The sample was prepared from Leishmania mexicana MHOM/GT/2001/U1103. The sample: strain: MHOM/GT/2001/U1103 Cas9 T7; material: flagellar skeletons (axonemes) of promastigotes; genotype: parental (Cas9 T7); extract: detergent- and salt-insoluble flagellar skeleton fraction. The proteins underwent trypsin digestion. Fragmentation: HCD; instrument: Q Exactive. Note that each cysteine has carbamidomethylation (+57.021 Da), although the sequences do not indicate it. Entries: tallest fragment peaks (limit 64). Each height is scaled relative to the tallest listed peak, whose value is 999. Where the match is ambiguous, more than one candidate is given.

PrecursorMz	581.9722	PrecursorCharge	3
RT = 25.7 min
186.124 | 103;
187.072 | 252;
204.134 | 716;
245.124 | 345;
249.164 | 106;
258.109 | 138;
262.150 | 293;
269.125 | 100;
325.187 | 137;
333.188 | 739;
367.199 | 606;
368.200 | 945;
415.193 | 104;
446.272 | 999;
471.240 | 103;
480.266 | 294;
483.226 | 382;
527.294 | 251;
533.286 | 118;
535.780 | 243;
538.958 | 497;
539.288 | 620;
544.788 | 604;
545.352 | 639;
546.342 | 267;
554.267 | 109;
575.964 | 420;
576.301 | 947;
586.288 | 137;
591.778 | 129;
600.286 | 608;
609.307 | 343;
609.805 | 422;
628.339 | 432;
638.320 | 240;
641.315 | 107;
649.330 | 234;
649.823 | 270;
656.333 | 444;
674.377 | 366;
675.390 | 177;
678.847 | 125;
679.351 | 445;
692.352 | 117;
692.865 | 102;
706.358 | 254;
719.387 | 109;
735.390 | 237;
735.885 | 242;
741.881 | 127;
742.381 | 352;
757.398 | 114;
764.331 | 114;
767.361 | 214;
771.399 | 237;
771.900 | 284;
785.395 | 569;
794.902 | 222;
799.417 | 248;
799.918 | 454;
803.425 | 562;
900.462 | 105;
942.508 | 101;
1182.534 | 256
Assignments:
  262.150 y2
  333.188 y3
  446.272 y4
  674.377 y6
  803.425 y7
  480.266 y8²⁺
  544.788 y9²⁺
  609.307 y10²⁺
  538.958 y14³⁺
  187.072 b2
  258.109 b3
  527.294 b5
  656.333 b6
  471.240 b8²⁺
  600.286 b10²⁺
  649.823 b11²⁺
  706.358 b12²⁺
  741.881 b13²⁺
  785.395 b14²⁺
  245.124 y2-NH3
  942.508 y8-NH3
  535.780 y9-H2O²⁺
  678.847 y11-NH3²⁺
  735.390 y12-NH3²⁺
  799.417 y14-NH3²⁺
  638.320 b6-H2O
  767.361 b7-H2O
  1182.534 b10-NH3
  591.778 b10-NH3²⁺
  641.315 b11-NH3²⁺
  628.339 a6
  575.964 p-H2O³⁺
  576.301 p-NH3³⁺
  415.193 int. REE
  539.288 y14³⁺ iso1
  609.805 y10²⁺ iso1
  735.885 y12-NH3²⁺ iso1
  799.918 y14-NH3²⁺ iso1
Possible identities:
1. EGALREEREEVLASR, 0.99
PTMs: none
Chemical formula: C71H122N24O27
Calculated monoisotopic mass: 1742.8911 Da
Explained intensity: 66%
Bonds covered: 13 of 14
Precursor neutral mass: 1742.895 Da
Stretches of unproven order: L4-R5